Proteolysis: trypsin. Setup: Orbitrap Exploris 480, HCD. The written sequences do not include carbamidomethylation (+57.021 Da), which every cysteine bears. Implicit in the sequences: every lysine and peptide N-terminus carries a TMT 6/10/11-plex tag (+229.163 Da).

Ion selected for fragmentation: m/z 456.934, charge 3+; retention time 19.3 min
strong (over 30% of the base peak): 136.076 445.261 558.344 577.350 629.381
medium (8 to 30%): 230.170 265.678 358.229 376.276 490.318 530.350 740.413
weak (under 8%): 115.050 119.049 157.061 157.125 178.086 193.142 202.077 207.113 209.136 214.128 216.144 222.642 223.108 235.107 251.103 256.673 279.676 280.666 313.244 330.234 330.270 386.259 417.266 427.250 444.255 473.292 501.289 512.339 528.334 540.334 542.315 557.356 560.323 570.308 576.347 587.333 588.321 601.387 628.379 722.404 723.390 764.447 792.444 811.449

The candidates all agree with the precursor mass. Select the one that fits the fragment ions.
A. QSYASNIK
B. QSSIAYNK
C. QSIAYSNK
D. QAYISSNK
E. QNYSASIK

C
In terms of matched b and y ions, the counts are 3 for A, 4 for B, 10 for C, 5 for D and 2 for E.

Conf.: firm
Annotation:
ion	m/z
y1	376.28
y2	490.32
y3	577.35
y4	740.41
y5	811.45
b1	358.23
b2	445.26
b3	558.34
b4	629.38
b5	792.44
y2-NH3	473.29
y3-NH3	560.32
y3-NH3^2+	280.67
y4-H2O	722.40
y4-NH3	723.39
b2-H2O	427.25
b3-H2O	540.33
a1	330.23
a2	417.27
a3	530.35
a4	601.39
a5	764.45
int(AY-CO)	207.11
int(YS-CO)	223.11
int(AY)	235.11
int(YS)	251.10
imm(Y)	136.08
cleaved tag	230.17